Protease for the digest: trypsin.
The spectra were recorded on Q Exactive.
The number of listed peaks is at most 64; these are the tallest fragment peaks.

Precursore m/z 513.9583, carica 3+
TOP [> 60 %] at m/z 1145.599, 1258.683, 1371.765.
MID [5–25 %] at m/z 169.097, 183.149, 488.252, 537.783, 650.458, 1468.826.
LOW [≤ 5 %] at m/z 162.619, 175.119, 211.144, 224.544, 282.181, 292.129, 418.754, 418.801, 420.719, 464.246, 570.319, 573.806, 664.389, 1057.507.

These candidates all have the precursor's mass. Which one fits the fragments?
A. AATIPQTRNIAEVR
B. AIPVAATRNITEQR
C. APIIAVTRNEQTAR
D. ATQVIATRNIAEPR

Final answer: C, APIIAVTRNEQTAR. Matched b and y ions by option: 2 for A, 4 for B, 9 for C and 2 for D.

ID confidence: 0.99
Matched peaks: y11 at 1258.683, y12 at 1371.765, y10 at 1145.599, y13 at 1468.826, y9^2 at 537.783, b2 at 169.097, y8^2 at 488.252, internal PI-CO at 183.149, y1 at 175.119, internal PI at 211.144, b3 at 282.181